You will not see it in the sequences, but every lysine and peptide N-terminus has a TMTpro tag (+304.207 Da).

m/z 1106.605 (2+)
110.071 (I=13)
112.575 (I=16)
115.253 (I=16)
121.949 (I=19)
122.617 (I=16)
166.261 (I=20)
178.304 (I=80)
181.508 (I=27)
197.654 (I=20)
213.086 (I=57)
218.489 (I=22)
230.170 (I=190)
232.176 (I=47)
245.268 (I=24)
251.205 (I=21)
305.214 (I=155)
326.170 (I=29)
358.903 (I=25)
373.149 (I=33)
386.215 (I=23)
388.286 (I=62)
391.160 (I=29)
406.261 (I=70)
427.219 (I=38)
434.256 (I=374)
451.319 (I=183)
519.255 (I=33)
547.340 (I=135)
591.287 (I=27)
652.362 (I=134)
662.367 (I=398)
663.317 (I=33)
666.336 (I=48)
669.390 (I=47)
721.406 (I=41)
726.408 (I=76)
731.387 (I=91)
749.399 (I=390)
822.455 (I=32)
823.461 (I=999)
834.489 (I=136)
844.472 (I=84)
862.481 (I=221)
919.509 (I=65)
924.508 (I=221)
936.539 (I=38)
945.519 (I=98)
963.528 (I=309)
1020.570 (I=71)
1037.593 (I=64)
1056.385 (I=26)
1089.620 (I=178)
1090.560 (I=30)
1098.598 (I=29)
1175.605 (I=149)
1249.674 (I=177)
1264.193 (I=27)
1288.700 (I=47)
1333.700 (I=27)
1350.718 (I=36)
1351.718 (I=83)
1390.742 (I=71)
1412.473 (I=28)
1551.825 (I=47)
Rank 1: ELDSITPDITPGW[+31.9898]K (90%)
Molecular formula: C87[13C]14H160N18[15N]4O32; Matched intensity: 77%; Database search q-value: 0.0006; Protein match: MICOS complex subunit Mic60 (Immt, Q8CAQ8); Location: 371-384
Matched peaks: 451.32 -> y1, 669.39 -> y2, 726.41 -> y3, 823.46 -> y4, 924.51 -> y5, 1037.59 -> y6, 1249.67 -> y8, 1350.72 -> y9, 434.26 -> b1, 547.34 -> b2, 662.37 -> b3, 749.40 -> b4, 862.48 -> b5, 963.53 -> b6, 1175.61 -> b8, 1288.70 -> b9, 652.36 -> y2-NH3, 1020.57 -> y6-NH3, 1333.70 -> y9-NH3, 731.39 -> b4-H2O, 844.47 -> b5-H2O, 945.52 -> b6-H2O, 406.26 -> a1, 721.41 -> a4, 834.49 -> a5, 213.09 -> internal-PD, 326.17 -> internal-PDI, 373.15 -> internal-PGW[+31.9898], 427.22 -> internal-ITPD, 305.21 -> intact tag

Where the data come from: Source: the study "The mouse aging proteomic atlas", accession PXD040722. The sample was sourced from Mus musculus. Experimental condition: strain: C57BL/6J; genotype: wild type; mixed in run: ages 6, 15, 24 and 30 months. enzyme=trypsin. Data acquired on Orbitrap Fusion Lumos.